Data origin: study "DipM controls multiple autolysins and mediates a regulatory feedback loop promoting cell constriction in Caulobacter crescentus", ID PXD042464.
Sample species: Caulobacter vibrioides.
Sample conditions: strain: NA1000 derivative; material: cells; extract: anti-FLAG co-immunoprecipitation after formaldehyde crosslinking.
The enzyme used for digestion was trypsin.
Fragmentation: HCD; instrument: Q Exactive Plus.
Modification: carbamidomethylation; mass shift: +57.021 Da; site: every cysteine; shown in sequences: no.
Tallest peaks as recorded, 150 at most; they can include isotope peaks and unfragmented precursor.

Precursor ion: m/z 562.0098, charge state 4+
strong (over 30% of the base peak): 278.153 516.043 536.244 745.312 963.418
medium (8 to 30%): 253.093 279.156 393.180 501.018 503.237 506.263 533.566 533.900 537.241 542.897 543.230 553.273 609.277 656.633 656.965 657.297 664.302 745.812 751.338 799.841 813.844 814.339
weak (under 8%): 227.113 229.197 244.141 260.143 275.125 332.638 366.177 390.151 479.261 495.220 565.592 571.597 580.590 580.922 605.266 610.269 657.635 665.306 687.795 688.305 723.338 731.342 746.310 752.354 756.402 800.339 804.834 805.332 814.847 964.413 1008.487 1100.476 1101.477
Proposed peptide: SRYEQSPDHHHDHLIDMK (very high, 99%)
Modified residues: none; Elemental formula: C95H141N31O31S; Matched intensity: 75%; Bond coverage: 13 of 17; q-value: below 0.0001; Protein match: Ferric uptake regulation protein (fur, A0A0H3C2M1); Protein's organism: Caulobacter vibrioides; Precursor neutral mass: 2244.010 Da
Matched peaks:
y2: 278.153
b12++: 745.312
b8: 963.418
b4: 536.244
b5: 664.302
b6: 751.338
b13+++: 542.897
b13++: 813.844
b16+++: 656.633
y4: 506.263
b12++ M+1: 745.812
y3: 393.180
internal-HDHL: 503.237
b13++ M+1: 814.339
y2 M+1: 279.156
internal-DH: 253.093
b16+++ M+1: 656.965
b13+++ M+1: 543.230
b16+++ M+2: 657.297
b14+++ M+1: 580.922
y8: 1008.487
b12++ M+2: 746.310
b5 M+1: 665.306
b10-H2O++: 610.269
b2-NH3: 227.113
internal-DHLI: 479.261
b13++ M+2: 814.847
b9: 1100.476
internal-DHL: 366.177
b9 M+1: 1101.477
internal-HH: 275.125
b13-H2O++: 804.834
y2-H2O: 260.143
b2: 244.141
b13-H2O++ M+1: 805.332
a6: 723.338
b16+++ M+3: 657.635
y6: 756.402
b14+++: 580.590
internal-DHH: 390.151
b11++: 687.795